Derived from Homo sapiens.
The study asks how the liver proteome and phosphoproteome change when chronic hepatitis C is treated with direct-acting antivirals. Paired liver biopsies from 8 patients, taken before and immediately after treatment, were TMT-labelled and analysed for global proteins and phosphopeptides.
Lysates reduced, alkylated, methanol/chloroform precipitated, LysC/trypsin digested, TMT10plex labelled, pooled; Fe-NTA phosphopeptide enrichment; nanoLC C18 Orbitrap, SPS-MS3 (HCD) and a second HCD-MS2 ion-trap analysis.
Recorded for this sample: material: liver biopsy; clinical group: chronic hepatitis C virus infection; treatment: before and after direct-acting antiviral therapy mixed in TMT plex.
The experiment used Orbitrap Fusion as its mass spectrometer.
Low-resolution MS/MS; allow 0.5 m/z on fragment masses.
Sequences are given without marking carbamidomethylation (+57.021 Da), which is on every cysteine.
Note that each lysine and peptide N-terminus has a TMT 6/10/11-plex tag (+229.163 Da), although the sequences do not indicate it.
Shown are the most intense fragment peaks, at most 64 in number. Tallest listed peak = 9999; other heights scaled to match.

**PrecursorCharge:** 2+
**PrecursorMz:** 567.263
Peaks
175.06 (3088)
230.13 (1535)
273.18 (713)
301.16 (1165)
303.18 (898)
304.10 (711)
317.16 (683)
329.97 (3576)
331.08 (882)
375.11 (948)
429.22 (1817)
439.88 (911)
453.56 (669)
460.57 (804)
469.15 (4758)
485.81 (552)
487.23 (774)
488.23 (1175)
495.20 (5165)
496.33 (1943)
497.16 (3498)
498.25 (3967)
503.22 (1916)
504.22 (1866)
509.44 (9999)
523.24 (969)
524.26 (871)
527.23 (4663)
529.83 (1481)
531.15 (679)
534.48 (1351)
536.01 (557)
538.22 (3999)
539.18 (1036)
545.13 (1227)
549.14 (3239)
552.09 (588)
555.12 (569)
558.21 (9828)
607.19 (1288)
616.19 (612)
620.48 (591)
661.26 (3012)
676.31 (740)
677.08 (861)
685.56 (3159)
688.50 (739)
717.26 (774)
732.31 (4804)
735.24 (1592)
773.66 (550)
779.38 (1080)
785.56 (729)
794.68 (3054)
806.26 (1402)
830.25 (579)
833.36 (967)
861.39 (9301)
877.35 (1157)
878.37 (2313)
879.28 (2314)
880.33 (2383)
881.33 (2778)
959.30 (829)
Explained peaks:
m/z 175.06: y1 +R
m/z 375.11: y3 +AE
m/z 538.22: y4 +Y
m/z 833.36: y6 +QS[+79.9663]
m/z 301.16: b1 +A
m/z 429.22: b2 +Q
m/z 830.25: b5 +S[+79.9663]YA
m/z 959.30: b6 +E
m/z 607.19: y5-H3PO4
m/z 735.24: y6-H3PO4
m/z 498.25: b3-H3PO4
m/z 661.26: b4-H3PO4
m/z 732.31: b5-H3PO4
m/z 861.39: b6-H3PO4
m/z 273.18: a1
m/z 558.21: precursor-H2O++
m/z 539.18: y4 isotope
Interpretation: AQS[+79.9663]YAER - 99%
PTMs: phosphorylation on S3 | Elemental formula: C42[13C]4H74N12[15N]O18P | Theoretical neutral mass: 1132.5117 Da | Cleavages seen: 6 of 6 | Protein's organism: Homo sapiens